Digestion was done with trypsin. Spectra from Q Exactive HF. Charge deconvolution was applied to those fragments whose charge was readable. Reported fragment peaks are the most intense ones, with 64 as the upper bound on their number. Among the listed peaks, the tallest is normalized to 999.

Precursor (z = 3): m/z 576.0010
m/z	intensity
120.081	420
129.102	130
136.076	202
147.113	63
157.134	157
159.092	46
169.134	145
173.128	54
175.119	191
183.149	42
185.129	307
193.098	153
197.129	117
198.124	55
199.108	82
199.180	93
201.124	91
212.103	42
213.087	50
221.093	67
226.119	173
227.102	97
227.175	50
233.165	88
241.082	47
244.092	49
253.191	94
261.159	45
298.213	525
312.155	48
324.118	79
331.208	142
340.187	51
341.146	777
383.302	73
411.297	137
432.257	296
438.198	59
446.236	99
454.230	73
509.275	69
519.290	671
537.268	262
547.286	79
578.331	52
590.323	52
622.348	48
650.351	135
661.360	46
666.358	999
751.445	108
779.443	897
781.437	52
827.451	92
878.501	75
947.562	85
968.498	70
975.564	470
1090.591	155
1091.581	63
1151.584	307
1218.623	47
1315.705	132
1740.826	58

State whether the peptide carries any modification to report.
No modifications to list.

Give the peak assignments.
175.12: y1 +R | 432.26: y4 +GTV | 519.29: y5 +S | 666.36: y6 +F | 779.44: y7 +L | 975.56: y9 +PV | 1090.59: y10 +D | 1315.71: y12 +PQ | 185.13: b2 +LA | 298.21: b3 +I | 411.30: b4 +I | 947.56: b9 | 157.13: a2 | 383.30: a4 | 169.13: int(PV-CO) | 173.13: int(TV-CO) | 197.13: int(PV) | 198.12: int(PQ-CO) | 199.18: int(II-CO) | 201.12: int(TV) | 213.09: int(DP) | 226.12: int(PQ) | 227.18: int(II) | 233.17: int(LF-CO) | 244.09: int(QD) | 261.16: int(LF) | 312.16: int(DPV) | 341.15: int(PQD) | 438.20: int(PQDP) | 454.23: int(IPQD) | 537.27: int(PQDPV) | 650.35: int(PQDPVL) | 120.08: imm(F)

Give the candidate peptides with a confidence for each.
LAIIPQDPVLFSGTVR (confidence 99%)

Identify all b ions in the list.
b2, b3, b4 and b9.

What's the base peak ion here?
What appears at m/z 666.358 is y6, namely the last 6 residues (FSGTVR), charge 1+.

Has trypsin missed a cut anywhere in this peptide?
Zero.

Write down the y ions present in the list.
y1, y4, y5, y6, y7, y9, y10 and y12.